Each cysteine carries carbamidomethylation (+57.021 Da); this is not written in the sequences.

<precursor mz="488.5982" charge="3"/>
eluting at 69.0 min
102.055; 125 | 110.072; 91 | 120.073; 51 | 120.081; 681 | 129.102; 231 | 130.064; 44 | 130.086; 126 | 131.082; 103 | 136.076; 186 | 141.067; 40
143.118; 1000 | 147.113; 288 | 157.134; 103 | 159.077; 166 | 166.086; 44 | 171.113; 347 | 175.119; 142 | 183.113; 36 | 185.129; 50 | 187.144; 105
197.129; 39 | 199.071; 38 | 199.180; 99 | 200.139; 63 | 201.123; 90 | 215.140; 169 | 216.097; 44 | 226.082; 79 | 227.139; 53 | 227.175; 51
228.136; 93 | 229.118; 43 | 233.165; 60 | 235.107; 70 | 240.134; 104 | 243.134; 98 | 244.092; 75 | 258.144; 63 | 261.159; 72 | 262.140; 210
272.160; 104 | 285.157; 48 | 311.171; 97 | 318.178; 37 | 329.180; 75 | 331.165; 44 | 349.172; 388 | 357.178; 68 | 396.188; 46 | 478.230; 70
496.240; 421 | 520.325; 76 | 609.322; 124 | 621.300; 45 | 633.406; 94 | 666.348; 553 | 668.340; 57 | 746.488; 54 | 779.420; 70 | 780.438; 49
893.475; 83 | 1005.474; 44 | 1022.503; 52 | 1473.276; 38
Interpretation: GLSALENLGLFSDK (99%)
Mods: none
Precursor mass error: +4.1 ppm
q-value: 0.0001
Explained peaks:
102.055,imm. E
120.081,imm. F
129.102,y_1-H2O
130.086,y_1-NH3
131.082,internal SA-CO
141.067,internal SA-H2O
143.118,a_2
147.113,y_1
157.134,internal AL-CO
159.077,internal SA
166.086,y_3-H2O^2+
171.113,b_2
183.113,internal LS-H2O
185.129,internal AL
200.139,internal NL-CO
201.123,internal LS
215.140,internal LE-CO
216.097,internal EN-CO
226.082,internal EN-H2O
228.136,internal NL
233.165,internal LF-CO
235.107,internal FS
240.134,b_3-H2O
243.134,internal LE
244.092,internal EN
258.144,b_3
261.159,internal LF
262.140,y_2
272.160,internal LSA
285.157,internal NLG
311.171,b_4-H2O
329.180,b_4
331.165,y_3-H2O
349.172,y_3
357.178,internal LEN
478.230,y_4-H2O
496.240,y_4
609.322,y_5
666.348,y_6
779.420,y_7
780.438,b_8-H2O
893.475,y_8
1005.474,y_9-NH3
1022.503,y_9

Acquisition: The protease used was trypsin. How were the ions fragmented? By HCD.